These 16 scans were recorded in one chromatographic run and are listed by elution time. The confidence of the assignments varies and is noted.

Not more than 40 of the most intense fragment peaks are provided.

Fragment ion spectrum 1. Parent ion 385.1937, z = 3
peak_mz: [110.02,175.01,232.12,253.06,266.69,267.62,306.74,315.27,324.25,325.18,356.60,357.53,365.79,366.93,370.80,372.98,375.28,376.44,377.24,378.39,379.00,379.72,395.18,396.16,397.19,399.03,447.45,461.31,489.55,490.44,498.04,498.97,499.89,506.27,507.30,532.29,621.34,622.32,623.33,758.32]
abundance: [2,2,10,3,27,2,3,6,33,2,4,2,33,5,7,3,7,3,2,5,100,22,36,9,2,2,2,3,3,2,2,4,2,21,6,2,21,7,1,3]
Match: [TMT6plex]-FEDHYGR isolated at M+1
Confidence: 0.99
Theoretical neutral mass: 1151.5563 Da | Bond coverage: 4 of 6 | Observed mass: 1152.559 Da (M+1 peak)
Ion assignments: 232.12 (y2) | 395.18 (y3) | 532.29 (y4) | 266.69 (y4++) | 324.25 (y5++) | 506.27 (b2) | 621.34 (b3) | 758.32 (b4) | 461.31 (b5++) | 315.27 (y5-H2O++) | 370.80 (b4-H2O++) | 379.72 (b4++ or y6-H2O++) | 379.00 (precursor-H2O+++) | 110.02 (imm H) | 396.16 (y3 M+1) | 507.30 (b2 M+1) | 622.32 (b3 M+1)

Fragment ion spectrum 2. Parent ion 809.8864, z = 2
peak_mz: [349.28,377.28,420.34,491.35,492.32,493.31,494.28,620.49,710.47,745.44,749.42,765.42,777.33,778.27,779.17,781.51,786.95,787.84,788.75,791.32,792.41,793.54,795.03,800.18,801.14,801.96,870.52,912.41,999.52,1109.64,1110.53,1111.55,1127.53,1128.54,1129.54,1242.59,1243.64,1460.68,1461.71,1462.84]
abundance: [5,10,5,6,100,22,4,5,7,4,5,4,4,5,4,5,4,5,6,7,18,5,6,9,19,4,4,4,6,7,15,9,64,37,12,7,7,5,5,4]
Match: [TMT6plex]-FN[Deamidated]QSYGGSGSQTR
Confidence: 0.99
Theoretical neutral mass: 1617.7586 Da | Bond coverage: 6 of 12 | Observed mass: 1617.758 Da
Ion assignments: 491.35 (y4) | 749.42 (y8) | 912.41 (y9) | 999.52 (y10) | 1127.53 (y11) | 1242.59 (y12) | 377.28 (b1) | 492.32 (b2) | 620.49 (b3) | 870.52 (b5) | 1109.64 (y11-H2O) | 349.28 (a1) | 1110.53 (b9-H2O or y11-NH3) | 801.14 (precursor-H2O++) | 493.31 (b2 M+1) | 1243.64 (y12 M+1)

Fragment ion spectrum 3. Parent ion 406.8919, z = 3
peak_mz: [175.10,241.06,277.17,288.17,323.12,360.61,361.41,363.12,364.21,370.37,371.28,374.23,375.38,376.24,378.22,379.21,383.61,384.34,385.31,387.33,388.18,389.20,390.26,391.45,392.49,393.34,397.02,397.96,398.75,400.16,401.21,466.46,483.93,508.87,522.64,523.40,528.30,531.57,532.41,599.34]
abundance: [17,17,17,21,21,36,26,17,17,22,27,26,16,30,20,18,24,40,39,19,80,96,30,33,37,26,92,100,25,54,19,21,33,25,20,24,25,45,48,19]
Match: unidentified
Observed mass: 1217.654 Da

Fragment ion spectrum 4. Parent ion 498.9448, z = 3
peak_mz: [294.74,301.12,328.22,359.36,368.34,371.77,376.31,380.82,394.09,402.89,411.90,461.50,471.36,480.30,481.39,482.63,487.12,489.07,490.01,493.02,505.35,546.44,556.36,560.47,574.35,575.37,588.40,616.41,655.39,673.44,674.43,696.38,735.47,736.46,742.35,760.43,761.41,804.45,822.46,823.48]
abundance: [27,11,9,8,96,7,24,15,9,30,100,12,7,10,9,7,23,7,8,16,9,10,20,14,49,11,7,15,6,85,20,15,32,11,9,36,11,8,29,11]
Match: [TMT6plex]-ADGTVSFT[Dehydrated]EK[TMT6plex]
Confidence: 0.65
Also possible: [TMT6plex]-ADGTVSFTE[Dehydrated]K[TMT6plex] (0.25)
Protein: Photosystem II extrinsic protein O (psbO, P11472) | Observed mass: 1493.813 Da
Ion assignments, taking the likeliest candidate: 376.31 (y1) | 505.35 (y2) | 588.40 (y3) | 294.74 (y3++) | 735.47 (y4) | 368.34 (y4++) | 822.46 (y5) | 411.90 (y5++) | 461.50 (y6++) | 301.12 (b1) | 574.35 (b4) | 673.44 (b5) | 760.43 (b6) | 380.82 (b6++) | 560.47 (b9++) | 804.45 (y5-H2O) | 402.89 (y5-H2O++) | 556.36 (b4-H2O) | 655.39 (b5-H2O) | 328.22 (b5-H2O++) | 371.77 (b6-H2O++) | 493.02 (precursor-H2O+++) | 575.37 (b4 M+1) | 674.43 (b5 M+1) | 736.46 (y4 M+1) | 761.41 (b6 M+1) | 823.48 (y5 M+1)

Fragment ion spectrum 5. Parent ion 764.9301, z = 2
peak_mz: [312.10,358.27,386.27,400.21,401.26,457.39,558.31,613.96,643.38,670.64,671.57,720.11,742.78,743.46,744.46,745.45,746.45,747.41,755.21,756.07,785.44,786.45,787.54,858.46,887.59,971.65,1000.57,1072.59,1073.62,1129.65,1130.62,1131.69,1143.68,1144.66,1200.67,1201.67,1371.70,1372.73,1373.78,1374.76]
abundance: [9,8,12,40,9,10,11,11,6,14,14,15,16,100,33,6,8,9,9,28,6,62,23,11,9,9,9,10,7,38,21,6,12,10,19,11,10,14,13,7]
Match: [TMT6plex]-GVATIDTIEAPGR
Confidence: 0.99
Theoretical neutral mass: 1527.8460 Da | Bond coverage: 9 of 12 | Protein: DNA gyrase subunit A (gyrA, Q31RN3) | Observed mass: 1527.846 Da
Ion assignments: 400.21 (y4) | 743.46 (y7) | 858.46 (y8) | 971.65 (y9) | 1072.59 (y10) | 1143.68 (y11) | 386.27 (b2) | 457.39 (b3) | 558.31 (b4) | 786.45 (b6) | 887.59 (b7) | 1000.57 (b8) | 1129.65 (b9) | 1200.67 (b10) | 312.10 (y3-NH3) | 358.27 (a2) | 643.38 (a5) | 756.07 (precursor-H2O++) | 401.26 (y4 M+1) | 744.46 (y7 M+1) | 787.54 (b6 M+1) | 1073.62 (y10 M+1) | 1130.62 (b9 M+1) | 1144.66 (y11 M+1) | 1201.67 (b10 M+1)

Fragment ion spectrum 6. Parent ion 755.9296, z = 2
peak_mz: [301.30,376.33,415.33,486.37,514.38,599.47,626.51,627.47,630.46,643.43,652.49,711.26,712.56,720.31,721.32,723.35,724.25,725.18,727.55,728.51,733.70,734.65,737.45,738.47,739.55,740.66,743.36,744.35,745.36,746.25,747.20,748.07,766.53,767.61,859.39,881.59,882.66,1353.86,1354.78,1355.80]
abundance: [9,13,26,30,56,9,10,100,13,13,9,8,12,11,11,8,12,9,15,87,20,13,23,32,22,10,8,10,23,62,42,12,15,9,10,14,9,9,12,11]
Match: [TMT6plex]-ATIN[Deamidated]DNYLK[TMT6plex]
Confidence: 0.95
Theoretical neutral mass: 1509.8445 Da | Bond coverage: 5 of 8 | Protein: LL-diaminopimelate aminotransferase (dapL, Q31PY6) | Observed mass: 1509.845 Da
Ion assignments: 376.33 (y1) | 652.49 (y3) | 766.53 (y4) | 881.59 (y5) | 301.30 (b1) | 630.46 (b4) | 745.36 (b5) | 859.39 (b6) | 728.51 (b5-NH3) | 767.61 (y4 M+1) | 882.66 (y5 M+1)

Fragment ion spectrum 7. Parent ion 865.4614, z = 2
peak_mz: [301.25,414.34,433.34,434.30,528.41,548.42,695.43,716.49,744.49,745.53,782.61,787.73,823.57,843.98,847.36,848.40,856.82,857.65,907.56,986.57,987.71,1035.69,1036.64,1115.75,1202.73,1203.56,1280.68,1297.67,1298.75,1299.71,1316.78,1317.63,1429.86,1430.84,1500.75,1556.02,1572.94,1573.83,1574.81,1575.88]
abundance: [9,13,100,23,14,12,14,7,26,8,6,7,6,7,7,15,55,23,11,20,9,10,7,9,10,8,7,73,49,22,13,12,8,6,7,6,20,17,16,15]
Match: [TMT6plex]-AINSEYQFN[Deamidated]GK[TMT6plex]
Confidence: 0.99
Theoretical neutral mass: 1728.9088 Da | Bond coverage: 9 of 10 | Protein: Ferredoxin--NADP reductase (Synpcc7942_0978, Q31PL1) | Observed mass: 1728.908 Da
Ion assignments: 433.34 (y2) | 548.42 (y3) | 695.43 (y4) | 823.57 (y5) | 986.57 (y6) | 1115.75 (y7) | 1202.73 (y8) | 1316.78 (y9) | 1429.86 (y10) | 301.25 (b1) | 414.34 (b2) | 528.41 (b3) | 744.49 (b5) | 907.56 (b6) | 1035.69 (b7) | 1297.67 (b9) | 1280.68 (b9-NH3) | 716.49 (a5) | 856.82 (precursor-H2O++) | 434.30 (y2 M+1) | 745.53 (b5 M+1) | 987.71 (y6 M+1) | 1036.64 (b7 M+1) | 1203.56 (y8 M+1) | 1298.75 (b9 M+1) | 1317.63 (y9 M+1) | 1430.84 (y10 M+1)

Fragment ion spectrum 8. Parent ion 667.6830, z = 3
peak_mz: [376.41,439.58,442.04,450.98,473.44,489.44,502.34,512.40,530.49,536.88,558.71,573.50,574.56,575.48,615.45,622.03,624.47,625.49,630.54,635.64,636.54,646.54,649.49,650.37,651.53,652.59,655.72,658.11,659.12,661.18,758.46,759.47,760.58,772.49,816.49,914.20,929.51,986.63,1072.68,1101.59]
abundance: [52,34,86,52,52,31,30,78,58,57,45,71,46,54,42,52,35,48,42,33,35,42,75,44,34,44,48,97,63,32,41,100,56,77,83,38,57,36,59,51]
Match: [TMT6plex]-GASQGEGLGN[Deamidated]QFLSHIR
Confidence: 0.80
Also possible: [TMT6plex]-GASQGEGLGNQ[Deamidated]FLSHIR (0.15)
Protein: Ribosome-binding ATPase YchF (ychF, Q31QT3) | Observed mass: 2000.027 Da
Ion assignments, taking the likeliest candidate: 512.40 (y4) | 625.49 (y5) | 772.49 (y6) | 1072.68 (y9) | 536.88 (y9++) | 622.03 (y11++) | 759.47 (b6) | 816.49 (b7) | 929.51 (b8) | 986.63 (b9) | 1101.59 (b10) | 615.45 (b11++) | 914.20 (b16++) | 760.58 (b6 M+1)

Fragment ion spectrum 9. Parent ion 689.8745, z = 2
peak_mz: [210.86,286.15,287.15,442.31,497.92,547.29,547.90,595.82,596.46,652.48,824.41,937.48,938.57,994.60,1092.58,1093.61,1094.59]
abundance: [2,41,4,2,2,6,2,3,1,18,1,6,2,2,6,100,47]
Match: [TMT6plex]-ETYNSLGVPIG
Confidence: 0.90
Theoretical neutral mass: 1377.7343 Da | Bond coverage: 5 of 10 | Protein: Allophycocyanin beta chain (apcB, P06113) | Observed mass: 1377.734 Da
Ion assignments: 286.15 (y3) | 824.41 (b5) | 937.48 (b6) | 994.60 (b7) | 1093.61 (b8) | 652.48 (b10++) | 938.57 (b6 M+1) | 1094.59 (b8 M+1)

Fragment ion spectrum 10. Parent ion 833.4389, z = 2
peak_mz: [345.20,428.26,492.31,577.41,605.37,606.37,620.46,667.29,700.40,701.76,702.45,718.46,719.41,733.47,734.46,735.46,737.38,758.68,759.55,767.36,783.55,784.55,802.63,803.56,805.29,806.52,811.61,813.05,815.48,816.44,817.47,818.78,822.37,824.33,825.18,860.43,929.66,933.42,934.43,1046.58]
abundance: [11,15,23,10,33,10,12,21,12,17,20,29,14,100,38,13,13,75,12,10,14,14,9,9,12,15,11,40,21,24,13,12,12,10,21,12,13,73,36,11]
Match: [TMT6plex]-TAAFLPVQEM[Oxidation]SIN
Confidence: 0.60
Observed mass: 1664.863 Da
Ion assignments: 737.38 (y6) | 933.42 (y8) | 1046.58 (y9) | 620.46 (b4) | 733.47 (b5) | 929.66 (b7) | 824.33 (precursor-H2O++) | 734.46 (b5 M+1) | 934.43 (y8 M+1)

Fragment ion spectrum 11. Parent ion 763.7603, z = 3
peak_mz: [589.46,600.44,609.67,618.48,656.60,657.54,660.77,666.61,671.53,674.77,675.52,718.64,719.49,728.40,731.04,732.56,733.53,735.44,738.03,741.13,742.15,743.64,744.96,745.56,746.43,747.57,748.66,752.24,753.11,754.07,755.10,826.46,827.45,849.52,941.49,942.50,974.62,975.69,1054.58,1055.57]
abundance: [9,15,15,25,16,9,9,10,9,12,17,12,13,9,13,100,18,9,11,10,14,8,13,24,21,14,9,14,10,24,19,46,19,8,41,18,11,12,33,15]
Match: K[TMT6plex]EISTAYNVLDPAEGIALR
Confidence: 0.55
Observed mass: 2288.259 Da
Ion assignments: 826.46 (y8) | 941.49 (y9) | 1054.58 (y10) | 600.44 (b3) | 618.48 (b9++) | 732.56 (b11++) | 827.45 (y8 M+1) | 942.50 (y9 M+1) | 1055.57 (y10 M+1)

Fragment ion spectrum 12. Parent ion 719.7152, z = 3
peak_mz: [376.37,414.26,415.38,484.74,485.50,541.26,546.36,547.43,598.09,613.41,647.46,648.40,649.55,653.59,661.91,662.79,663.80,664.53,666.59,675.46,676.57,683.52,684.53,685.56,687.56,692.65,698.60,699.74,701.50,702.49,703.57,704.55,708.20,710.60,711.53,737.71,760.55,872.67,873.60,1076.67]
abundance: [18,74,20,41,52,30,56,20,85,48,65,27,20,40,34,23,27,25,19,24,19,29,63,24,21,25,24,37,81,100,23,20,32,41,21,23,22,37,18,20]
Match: [TMT6plex]-AIAQAC[Trioxidation]QLIHALTGEANR
Confidence: 0.90
Theoretical neutral mass: 2156.1211 Da | Bond coverage: 12 of 17 | Observed mass: 2156.124 Da
Ion assignments: 546.36 (y5) | 647.46 (y6) | 760.55 (y7) | 484.74 (y9++) | 541.26 (y10++) | 598.09 (y11++) | 661.91 (y12++) | 737.71 (y13++) | 872.67 (y16++) | 414.26 (b2) | 485.50 (b3) | 613.41 (b4) | 684.53 (b5) | 1076.67 (b8) | 663.80 (b10++) | 699.74 (b11++) | 666.59 (b5-H2O) | 415.38 (b2 M+1) | 547.43 (y5 M+1) | 648.40 (y6 M+1) | 685.56 (b5 M+1)

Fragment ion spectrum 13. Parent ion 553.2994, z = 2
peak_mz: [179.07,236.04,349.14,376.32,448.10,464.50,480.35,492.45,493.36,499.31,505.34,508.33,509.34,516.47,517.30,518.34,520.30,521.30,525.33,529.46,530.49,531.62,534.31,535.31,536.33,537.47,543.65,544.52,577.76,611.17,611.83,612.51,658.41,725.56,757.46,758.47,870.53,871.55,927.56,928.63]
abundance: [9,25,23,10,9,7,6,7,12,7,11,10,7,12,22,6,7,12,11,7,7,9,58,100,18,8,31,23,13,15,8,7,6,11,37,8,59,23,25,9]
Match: [TMT6plex]-WLEVLGC[Carbamidomethyl]
Confidence: 0.98
Theoretical neutral mass: 1104.5841 Da | Bond coverage: 5 of 6 | Observed mass: 1104.584 Da
Ion assignments: 179.07 (y1) | 236.04 (y2) | 349.14 (y3) | 448.10 (y4) | 529.46 (b2) | 658.41 (b3) | 757.46 (b4) | 870.53 (b5) | 927.56 (b6) | 758.47 (b4 M+1) | 871.55 (b5 M+1) | 928.63 (b6 M+1)

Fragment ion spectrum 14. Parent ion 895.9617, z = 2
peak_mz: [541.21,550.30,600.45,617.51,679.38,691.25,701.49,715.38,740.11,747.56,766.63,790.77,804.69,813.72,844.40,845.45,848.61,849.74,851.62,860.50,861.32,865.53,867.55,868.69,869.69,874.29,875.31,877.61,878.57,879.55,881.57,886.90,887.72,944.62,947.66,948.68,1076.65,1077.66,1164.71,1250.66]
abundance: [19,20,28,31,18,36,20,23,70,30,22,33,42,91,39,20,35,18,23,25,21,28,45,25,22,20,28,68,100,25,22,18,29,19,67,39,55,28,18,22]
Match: [TMT6plex]-LGTVTFVESSGGGGFF
Confidence: 0.90
Theoretical neutral mass: 1789.9090 Da | Bond coverage: 6 of 15 | Protein: Phycobiliprotein ApcE (apcE, P28035) | Observed mass: 1789.909 Da
Ion assignments: 541.21 (y6) | 715.38 (y8) | 844.40 (y9) | 600.45 (b4) | 701.49 (b5) | 848.61 (b6) | 947.66 (b7) | 1076.65 (b8) | 1250.66 (b10) | 886.90 (precursor-H2O++) | 845.45 (y9 M+1) | 849.74 (b6 M+1) | 948.68 (b7 M+1) | 1077.66 (b8 M+1)

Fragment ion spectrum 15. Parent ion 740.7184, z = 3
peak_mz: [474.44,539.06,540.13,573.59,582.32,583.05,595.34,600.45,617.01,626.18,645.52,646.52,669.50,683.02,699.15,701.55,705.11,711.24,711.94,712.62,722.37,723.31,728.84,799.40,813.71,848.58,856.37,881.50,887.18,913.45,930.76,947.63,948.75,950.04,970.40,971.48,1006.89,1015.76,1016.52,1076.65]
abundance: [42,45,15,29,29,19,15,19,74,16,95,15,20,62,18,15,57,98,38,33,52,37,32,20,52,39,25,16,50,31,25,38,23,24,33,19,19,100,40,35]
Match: [TMT6plex]-LGTVTFVESSGGGGFFSGLTA
Confidence: 0.99
Theoretical neutral mass: 2219.1313 Da | Bond coverage: 13 of 20 | Protein: Phycobiliprotein ApcE (apcE, P28035) | Observed mass: 2219.133 Da
Ion assignments: 595.34 (y6) | 799.40 (y8) | 856.37 (y9) | 913.45 (y10) | 970.40 (y11) | 600.45 (b4) | 701.55 (b5) | 848.58 (b6) | 947.63 (b7) | 1076.65 (b8) | 626.18 (b10++) | 683.02 (b12++) | 813.71 (b15++) | 887.18 (b16++) | 930.76 (b17++) | 1015.76 (b19++) | 617.01 (b10-H2O++) | 645.52 (b11-H2O++) | 950.04 (b18-H2O++) | 582.32 (b4-H2O or b9++) | 948.75 (b7 M+1) | 971.48 (y11 M+1)

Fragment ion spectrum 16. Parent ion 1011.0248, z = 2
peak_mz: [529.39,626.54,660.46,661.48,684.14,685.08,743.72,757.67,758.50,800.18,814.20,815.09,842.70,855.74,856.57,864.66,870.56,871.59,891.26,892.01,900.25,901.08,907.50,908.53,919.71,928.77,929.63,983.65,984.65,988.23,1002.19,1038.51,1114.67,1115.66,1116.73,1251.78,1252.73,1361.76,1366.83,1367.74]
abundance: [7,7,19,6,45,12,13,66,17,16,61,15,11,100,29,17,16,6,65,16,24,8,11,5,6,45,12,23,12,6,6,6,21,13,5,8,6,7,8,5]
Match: [TMT6plex]-ELGMPIIMHDFLTAGF
Confidence: 0.99
Theoretical neutral mass: 2020.0365 Da | Bond coverage: 11 of 15 | Protein: Ribulose bisphosphate carboxylase large chain (cbbL, Q31NB3) | Observed mass: 2020.035 Da
Ion assignments: 907.50 (y8) | 1038.51 (y9) | 1361.76 (y12) | 529.39 (b3) | 660.46 (b4) | 870.56 (b6) | 983.65 (b7) | 1114.67 (b8) | 1251.78 (b9) | 626.54 (b9++) | 1366.83 (b10) | 684.14 (b10++) | 814.20 (b12++) | 864.66 (b13++) | 900.25 (b14++) | 928.77 (b15++) | 842.70 (a6) | 757.67 (b11++ or b5) | 1002.19 (precursor-H2O++) | 661.48 (b4 M+1) | 871.59 (b6 M+1) | 908.53 (y8 M+1) | 984.65 (b7 M+1) | 1115.66 (b8 M+1) | 1252.73 (b9 M+1) | 1367.74 (b10 M+1)

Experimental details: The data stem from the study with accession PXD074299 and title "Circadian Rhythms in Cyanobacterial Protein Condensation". Derived from Synechococcus elongatus PCC 7942 = FACHB-805. Peptides were produced with trypsin as the protease. Peptides were fragmented with CID and the spectra were recorded on Orbitrap Fusion Lumos. Fragment tolerance: 0.5 m/z.